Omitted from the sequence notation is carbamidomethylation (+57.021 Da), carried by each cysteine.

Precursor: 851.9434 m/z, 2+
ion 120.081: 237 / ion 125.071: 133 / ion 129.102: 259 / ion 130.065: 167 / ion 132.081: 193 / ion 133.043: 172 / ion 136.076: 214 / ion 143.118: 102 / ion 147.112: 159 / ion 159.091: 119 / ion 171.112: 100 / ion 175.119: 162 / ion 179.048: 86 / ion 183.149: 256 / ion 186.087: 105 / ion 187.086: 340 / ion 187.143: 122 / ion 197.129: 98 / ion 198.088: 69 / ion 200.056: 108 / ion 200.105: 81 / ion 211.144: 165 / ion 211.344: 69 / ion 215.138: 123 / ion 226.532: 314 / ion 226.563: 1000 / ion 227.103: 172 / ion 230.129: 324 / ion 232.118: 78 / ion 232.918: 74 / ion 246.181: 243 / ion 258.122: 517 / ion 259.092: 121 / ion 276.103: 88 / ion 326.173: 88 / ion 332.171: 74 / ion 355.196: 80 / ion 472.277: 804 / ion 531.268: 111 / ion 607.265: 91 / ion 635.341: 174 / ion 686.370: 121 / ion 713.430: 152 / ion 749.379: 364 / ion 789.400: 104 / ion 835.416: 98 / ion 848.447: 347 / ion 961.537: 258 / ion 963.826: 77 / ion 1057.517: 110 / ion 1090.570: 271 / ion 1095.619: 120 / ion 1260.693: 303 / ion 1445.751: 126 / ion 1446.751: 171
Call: AWGQGLEIVNYPEVK, probability 0.99
Elemental formula: C79H119N19O23
Calculated mass: 1701.8726 Da
Cleavages seen: 10 of 14
Protein: DUF4438 domain-containing protein (Ferpe_0637, H9UB73)
Species: Fervidobacterium pennivorans
Measured neutral mass: 1701.872 Da
Assigned peaks:
mz,ion
129.102,y1-H2O
136.076,imm. Y
143.118,int. GL-CO
147.112,y1
159.091,imm. W
171.112,int. GL
186.087,int. GQ
227.103,int. PE
230.129,a2
246.181,y2
258.122,b2
472.277,y4
635.341,y5
749.379,y6
848.447,y7
961.537,y8
1090.570,y9
1260.693,y11
1445.751,y13
1446.751,y13 iso1

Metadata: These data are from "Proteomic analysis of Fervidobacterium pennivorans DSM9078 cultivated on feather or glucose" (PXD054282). organism=Fervidobacterium pennivorans DSM 9078. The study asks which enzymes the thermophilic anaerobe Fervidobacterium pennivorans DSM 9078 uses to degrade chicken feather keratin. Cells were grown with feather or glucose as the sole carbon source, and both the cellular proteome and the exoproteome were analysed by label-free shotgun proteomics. Sample details: strain: DSM 9078; genome: CP003260. Protein cleavage by trypsin. Spectra from Orbitrap Exploris 480.